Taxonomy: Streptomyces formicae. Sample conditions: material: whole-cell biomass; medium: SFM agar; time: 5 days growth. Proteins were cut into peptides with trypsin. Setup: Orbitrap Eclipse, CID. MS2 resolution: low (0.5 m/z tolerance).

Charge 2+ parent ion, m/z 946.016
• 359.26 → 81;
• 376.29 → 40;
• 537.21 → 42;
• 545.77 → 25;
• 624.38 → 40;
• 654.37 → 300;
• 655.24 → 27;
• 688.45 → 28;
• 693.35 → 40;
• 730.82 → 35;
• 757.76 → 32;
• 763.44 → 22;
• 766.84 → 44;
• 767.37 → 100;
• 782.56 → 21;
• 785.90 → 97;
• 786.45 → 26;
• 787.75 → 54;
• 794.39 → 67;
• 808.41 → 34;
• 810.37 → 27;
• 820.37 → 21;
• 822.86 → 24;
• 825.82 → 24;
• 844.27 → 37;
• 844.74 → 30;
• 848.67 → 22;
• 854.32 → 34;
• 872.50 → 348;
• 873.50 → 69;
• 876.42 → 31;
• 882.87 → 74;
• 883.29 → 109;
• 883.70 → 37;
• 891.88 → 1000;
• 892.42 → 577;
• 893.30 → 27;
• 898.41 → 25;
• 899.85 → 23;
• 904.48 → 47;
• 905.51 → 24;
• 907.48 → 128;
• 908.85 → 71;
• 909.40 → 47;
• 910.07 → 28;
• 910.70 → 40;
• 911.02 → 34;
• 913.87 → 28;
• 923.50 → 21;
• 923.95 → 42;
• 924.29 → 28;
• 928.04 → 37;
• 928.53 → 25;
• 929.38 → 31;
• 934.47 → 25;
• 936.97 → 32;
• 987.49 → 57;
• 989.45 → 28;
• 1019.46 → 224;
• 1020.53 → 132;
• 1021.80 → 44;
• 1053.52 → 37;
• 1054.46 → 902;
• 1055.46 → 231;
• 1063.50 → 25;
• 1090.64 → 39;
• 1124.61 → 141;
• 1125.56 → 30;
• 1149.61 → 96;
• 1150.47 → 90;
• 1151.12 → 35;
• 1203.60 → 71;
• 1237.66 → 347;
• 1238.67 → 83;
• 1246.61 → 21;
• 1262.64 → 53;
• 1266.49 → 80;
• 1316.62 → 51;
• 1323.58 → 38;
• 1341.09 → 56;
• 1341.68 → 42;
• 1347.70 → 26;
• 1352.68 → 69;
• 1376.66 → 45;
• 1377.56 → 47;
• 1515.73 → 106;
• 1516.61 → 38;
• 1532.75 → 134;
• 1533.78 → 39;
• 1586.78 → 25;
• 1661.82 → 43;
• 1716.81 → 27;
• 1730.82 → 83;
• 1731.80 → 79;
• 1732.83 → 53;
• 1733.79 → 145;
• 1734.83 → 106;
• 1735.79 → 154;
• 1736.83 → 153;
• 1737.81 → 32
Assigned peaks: y3 359.26; b1 376.29; b3 654.37; b3 isotope 655.24; y6 688.45; b4 767.37; y8 872.50; y8 isotope 873.50; a5 876.42; b5 904.48; b5 isotope 905.51; precursor-18(2+) 936.97; y9 987.49; b6 1019.46; b6 isotope 1020.53; b7 1090.64; y10 1124.61; y10 isotope 1125.56; b8 1203.60; y11 1237.66; y11 isotope 1238.67; b9 1316.62; y12 1352.68; y13 1515.73; y13 isotope 1516.61; b11 1532.75; b11 isotope 1533.78; b13 1716.81
First choice: [+304.2071]-AYDIHDALLTDLAR [0.99]
Modifications: a TMTpro tag on the N-terminus; Formula: C78[13C]7H136N20[15N]2O26; Bonds covered: 11 of 13; Observed mass: 1890.017 Da; Order not shown by the fragments: T10-D11, L12-A13